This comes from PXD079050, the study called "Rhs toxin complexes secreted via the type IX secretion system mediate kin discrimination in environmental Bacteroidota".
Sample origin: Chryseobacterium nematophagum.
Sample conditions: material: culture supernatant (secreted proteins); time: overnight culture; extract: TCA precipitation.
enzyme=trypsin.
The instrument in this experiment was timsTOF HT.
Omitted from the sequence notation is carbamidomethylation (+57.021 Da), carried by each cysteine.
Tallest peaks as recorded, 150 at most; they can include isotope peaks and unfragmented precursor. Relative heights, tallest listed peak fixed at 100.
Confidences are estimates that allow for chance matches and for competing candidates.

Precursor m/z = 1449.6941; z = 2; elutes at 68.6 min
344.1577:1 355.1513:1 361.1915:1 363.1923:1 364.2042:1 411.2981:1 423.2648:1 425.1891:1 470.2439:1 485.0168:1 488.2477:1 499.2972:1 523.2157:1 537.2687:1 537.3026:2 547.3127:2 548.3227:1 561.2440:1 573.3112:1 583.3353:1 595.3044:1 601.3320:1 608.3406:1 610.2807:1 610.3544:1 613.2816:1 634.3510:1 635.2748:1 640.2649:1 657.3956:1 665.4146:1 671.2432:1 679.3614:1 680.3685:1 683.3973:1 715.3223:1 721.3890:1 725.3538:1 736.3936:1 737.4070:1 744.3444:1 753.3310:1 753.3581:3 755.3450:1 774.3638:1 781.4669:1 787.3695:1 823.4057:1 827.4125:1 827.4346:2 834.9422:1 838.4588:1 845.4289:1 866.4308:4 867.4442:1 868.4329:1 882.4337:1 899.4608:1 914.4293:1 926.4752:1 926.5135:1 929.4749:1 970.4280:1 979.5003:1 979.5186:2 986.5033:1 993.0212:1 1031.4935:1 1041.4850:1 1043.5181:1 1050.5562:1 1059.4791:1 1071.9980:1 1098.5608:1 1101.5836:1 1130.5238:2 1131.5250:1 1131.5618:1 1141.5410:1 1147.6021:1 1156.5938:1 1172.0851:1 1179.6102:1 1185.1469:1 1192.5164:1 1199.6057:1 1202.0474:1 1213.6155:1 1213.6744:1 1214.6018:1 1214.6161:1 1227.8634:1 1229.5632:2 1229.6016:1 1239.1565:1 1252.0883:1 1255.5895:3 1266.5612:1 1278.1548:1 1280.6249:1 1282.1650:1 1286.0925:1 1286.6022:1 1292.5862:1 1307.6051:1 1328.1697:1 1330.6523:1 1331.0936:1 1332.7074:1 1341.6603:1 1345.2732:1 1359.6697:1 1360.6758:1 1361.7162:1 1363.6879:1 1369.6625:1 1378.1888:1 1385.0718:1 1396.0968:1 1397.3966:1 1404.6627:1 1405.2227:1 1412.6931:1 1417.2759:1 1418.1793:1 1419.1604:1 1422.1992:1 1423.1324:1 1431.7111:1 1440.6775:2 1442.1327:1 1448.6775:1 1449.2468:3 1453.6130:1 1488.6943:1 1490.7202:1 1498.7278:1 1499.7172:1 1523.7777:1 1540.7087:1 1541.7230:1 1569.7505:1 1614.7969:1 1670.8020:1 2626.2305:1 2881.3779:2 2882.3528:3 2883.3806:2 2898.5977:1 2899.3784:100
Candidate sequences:
- LSEM(+15.99)YLILAECEAFGGNFTGAANYIK (60%)
Precursor neutral mass: 2897.374 Da
Peak labels:
* 423.26 = y3
* 537.30 = y4
* 608.34 = y5
* 736.39 = y7
* 1098.56 = y10
* 1359.67 = y13
* 640.26 = b5
* 753.36 = b6
* 866.43 = b7
* 979.52 = b8
* 1050.56 = b9
* 1179.61 = b10
* 1341.66 = y13-H2O
* 1412.69 = y14-H2O
* 725.35 = a6
* 1440.68 = p-H2O^2
* 1360.68 = y13 iso1
Apparently also in the isolation window: ADVIVCGGSEAAVTASGVGGFNAMMALSTR [z=2] - b11 1059.48, y12 1255.59, b16 1488.69, y16 1569.75, y17 1670.80